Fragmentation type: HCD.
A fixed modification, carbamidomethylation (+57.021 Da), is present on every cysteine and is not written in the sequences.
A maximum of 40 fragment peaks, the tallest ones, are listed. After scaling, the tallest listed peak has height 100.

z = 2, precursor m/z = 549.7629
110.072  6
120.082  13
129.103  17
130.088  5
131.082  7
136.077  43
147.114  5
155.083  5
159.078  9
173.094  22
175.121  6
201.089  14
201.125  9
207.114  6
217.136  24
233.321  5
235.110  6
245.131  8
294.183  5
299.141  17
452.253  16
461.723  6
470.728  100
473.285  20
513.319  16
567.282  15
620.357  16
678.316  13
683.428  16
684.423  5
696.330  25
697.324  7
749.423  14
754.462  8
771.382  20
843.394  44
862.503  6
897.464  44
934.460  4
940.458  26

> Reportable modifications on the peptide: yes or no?
No, none to report.

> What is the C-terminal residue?
That is lysine (K).

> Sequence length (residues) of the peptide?
It contains 10 residues.

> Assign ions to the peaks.
immonium F (120.08), y1-H2O (129.10), y1-NH3 (130.09), a2 (131.08), y1 (147.11), b2 (159.08), internal-PF-CO (217.14), internal-PF (245.13), y2 (294.18), y4 (452.25), y8-H2O^2 (461.72), y8^2 (470.73), y5 (567.28), y6-H2O (678.32), y6 (696.33), y7 (843.39), y8 (940.46)

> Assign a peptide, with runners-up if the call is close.
1. GTPFEDGTFK (0.99)

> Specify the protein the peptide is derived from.
Ubiquitin-conjugating enzyme E2 A (UBE2A, P49459), residues 45 to 54; the same sequence is also encoded elsewhere (other genes: 1).

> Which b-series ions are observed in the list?
b2.

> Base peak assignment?
mz=470.728; ion=y8^2; description=the last 8 residues (PFEDGTFK), charge 2+

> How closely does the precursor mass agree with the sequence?
Calc. m/z 549.7587, error +7.6 ppm.